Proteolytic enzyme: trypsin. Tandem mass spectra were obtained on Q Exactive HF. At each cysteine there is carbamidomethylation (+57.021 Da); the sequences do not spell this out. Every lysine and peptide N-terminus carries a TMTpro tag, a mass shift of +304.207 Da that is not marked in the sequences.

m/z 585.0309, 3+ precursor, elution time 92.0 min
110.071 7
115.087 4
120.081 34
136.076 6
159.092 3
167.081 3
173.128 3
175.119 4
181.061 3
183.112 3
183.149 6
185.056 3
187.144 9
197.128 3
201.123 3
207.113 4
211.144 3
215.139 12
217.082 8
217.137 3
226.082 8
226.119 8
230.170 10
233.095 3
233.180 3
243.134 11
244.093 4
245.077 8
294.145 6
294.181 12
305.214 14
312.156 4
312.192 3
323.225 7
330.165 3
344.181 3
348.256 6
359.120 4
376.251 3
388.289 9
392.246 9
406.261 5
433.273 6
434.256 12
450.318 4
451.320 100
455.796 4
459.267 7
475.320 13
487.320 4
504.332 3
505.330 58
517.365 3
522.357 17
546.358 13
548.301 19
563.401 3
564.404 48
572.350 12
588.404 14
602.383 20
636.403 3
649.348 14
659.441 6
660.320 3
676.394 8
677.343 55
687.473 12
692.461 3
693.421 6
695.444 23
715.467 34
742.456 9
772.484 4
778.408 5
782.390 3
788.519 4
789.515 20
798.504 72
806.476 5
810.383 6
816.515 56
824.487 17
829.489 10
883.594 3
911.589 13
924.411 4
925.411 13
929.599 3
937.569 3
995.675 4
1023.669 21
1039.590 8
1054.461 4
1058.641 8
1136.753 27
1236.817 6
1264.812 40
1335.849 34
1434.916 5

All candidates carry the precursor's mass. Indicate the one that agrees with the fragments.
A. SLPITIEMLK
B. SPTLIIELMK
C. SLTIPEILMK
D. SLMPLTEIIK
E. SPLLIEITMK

A. b and y ions that find a matching peak: 12 for A, 9 for B, 7 for C, 4 for D and 5 for E.

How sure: 99%
Fragment matches: 294.18 is int. PIT-H2O, 305.21 is whole tag, 312.19 is int. PIT, 344.18 is int. TIE, 392.25 is b1, 451.32 is y1, 487.32 is b2-H2O, 505.33 is b2, 564.40 is y2, 602.38 is b3, 687.47 is a4, 695.44 is y3, 715.47 is b4, 788.52 is a5, 798.50 is b5-H2O, 806.48 is y4-H2O, 816.52 is b5, 824.49 is y4, 911.59 is b6-H2O, 929.60 is b6, 937.57 is y5, 1058.64 is b7